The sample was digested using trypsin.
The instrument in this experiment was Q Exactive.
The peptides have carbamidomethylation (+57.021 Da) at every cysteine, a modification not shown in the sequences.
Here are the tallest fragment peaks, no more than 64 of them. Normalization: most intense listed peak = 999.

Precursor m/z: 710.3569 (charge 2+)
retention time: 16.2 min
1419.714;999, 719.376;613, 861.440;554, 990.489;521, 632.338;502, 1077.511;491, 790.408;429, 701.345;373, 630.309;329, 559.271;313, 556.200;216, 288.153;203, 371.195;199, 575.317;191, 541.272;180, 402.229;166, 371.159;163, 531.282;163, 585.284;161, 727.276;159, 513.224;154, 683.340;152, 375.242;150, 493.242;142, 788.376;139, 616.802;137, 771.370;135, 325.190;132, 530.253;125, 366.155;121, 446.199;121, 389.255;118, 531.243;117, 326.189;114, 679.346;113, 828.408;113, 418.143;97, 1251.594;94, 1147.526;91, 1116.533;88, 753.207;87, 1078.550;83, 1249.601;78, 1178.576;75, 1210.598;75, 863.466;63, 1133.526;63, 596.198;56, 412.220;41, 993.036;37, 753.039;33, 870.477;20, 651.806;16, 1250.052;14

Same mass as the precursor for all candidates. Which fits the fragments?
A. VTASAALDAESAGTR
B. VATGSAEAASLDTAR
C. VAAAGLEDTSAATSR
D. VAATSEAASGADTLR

It is D, VAATSEAASGADTLR. Matched b and y ions: 1 for A, 2 for B, 3 for C and 14 for D.

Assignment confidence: 99%
Assignments: y3 (389.255), y5 (575.317), y6 (632.338), y7 (719.376), y8 (790.408), y9 (861.440), y10 (990.489), y11 (1077.511), y12 (1178.576), y13 (1249.601), b6 (559.271), b7 (630.309), b8 (701.345), b9 (788.376), y11-H2O++ (530.253), y13-NH3++ (616.802), y14-H2O++ (651.806), b4-H2O (325.190), b5-H2O (412.220), b6-H2O (541.272), b8-H2O (683.340), a6 (531.282), parent (1419.714)